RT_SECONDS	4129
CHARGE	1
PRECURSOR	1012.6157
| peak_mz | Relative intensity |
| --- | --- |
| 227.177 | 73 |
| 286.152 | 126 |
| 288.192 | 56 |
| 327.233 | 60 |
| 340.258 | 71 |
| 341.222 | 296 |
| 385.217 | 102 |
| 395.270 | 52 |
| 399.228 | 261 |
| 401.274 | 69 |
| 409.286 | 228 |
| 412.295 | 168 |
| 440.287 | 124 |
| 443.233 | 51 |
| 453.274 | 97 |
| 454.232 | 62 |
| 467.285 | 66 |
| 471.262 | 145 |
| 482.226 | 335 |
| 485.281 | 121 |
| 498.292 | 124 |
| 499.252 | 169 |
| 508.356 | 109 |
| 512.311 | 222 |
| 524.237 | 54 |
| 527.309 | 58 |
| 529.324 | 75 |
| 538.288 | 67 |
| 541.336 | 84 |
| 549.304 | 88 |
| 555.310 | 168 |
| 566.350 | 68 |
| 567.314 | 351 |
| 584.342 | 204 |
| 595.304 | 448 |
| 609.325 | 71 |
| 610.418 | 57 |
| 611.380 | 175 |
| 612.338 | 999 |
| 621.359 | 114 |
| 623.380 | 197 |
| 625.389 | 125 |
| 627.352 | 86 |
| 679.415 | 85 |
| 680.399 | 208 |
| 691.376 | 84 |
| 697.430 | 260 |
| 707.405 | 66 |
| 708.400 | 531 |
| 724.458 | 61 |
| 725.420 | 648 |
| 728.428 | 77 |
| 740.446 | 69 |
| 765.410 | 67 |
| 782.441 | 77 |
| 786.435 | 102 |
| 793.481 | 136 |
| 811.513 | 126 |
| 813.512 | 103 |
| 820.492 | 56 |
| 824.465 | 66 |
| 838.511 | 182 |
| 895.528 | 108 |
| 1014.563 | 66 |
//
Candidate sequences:
1. ILNVDGLIGV (prob. 0.99)
PTMs: none
Monoisotopic mass: 1011.5964 Da
Precursor error: +11.8 ppm
Cleavages seen: 8 of 9
Precursor neutral mass: 1011.608 Da
Order not shown by the fragments: none
Explained peaks:
ion	m/z
b6	612.338
b7	725.420
b7-NH3	708.400
b6-NH3	595.304
b3	341.222
int(DGLI)	399.228
a7	697.430
a6	584.342
b8	838.511
a4	412.295
b5	555.310
b4	440.287
b9	895.528
y8	786.435
b2	227.177
y4	401.274
b5-NH3	538.288
b7-H2O	707.405
y3	288.192
b8-H2O	820.492

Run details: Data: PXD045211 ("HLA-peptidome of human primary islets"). The sample was prepared from Homo sapiens. Conditions of this sample: material: pancreatic islets; clinical group: non-diabetic donor; treatment: none (untreated); extract: HLA class I-bound peptides (W6/32 immunoprecipitation). These are peptides measured without any protease digest. The measurements were made on timsTOF SCP.